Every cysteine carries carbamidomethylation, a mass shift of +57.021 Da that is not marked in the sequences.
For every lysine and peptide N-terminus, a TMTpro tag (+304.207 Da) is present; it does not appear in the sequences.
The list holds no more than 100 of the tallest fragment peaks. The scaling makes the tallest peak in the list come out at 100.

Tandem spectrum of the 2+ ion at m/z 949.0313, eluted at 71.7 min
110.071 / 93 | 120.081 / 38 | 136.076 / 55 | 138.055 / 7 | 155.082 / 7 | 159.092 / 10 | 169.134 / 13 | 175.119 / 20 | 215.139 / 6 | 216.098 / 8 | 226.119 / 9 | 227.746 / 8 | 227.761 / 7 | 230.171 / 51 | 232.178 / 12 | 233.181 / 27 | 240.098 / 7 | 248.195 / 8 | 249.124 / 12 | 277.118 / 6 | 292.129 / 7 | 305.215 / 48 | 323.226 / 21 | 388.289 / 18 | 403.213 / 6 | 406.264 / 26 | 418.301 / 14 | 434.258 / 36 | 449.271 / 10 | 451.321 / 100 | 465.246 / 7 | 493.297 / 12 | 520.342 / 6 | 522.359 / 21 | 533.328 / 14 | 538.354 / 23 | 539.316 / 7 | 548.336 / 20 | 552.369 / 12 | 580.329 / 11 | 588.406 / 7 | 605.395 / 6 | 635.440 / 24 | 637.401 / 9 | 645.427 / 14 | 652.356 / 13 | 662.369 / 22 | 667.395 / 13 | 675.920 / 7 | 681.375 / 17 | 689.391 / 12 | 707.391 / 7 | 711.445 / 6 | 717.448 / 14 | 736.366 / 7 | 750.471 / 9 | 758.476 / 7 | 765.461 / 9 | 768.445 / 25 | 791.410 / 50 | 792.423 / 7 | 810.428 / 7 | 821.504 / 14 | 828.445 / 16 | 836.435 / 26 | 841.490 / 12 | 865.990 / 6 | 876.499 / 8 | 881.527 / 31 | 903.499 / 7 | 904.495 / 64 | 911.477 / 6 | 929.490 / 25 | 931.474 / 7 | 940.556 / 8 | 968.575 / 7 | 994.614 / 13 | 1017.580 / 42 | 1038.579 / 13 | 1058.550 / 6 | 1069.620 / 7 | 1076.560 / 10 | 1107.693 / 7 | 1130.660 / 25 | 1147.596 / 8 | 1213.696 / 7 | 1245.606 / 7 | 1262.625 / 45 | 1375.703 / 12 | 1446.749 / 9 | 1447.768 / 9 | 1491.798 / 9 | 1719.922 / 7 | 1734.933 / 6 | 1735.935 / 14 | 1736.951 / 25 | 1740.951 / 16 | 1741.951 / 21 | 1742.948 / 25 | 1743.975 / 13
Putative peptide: TSSTFTFADLAK (99%)
Modified residues: only the fixed ones; Precursor error: -0.5 ppm; Matched intensity: 29%; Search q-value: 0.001; Organism: Homo sapiens; Cleavage: one end was not made by the enzyme; Residues whose order the peaks leave open: none
Assigned peaks: y1 451.321, intact tag 305.215, b9 1262.625, imm. F 120.081, b1 406.264, b6 929.490, y3 635.440, y2 522.359, b4 681.375, b5 828.445, y5 821.504, b2 493.297, b10 1375.703, b3 580.329, b7 1076.560, y11 1491.798, y4 750.471, b11 1446.749, b8 1147.596, b5-H2O 810.428, y7 1069.620, y6 968.575, b6-H2O 911.477, b7-H2O 1058.550

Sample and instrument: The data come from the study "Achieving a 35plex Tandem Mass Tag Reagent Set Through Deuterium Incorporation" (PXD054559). Species: Homo sapiens. The sample: material: cells. Protease: trypsin. How were the ions fragmented? By HCD.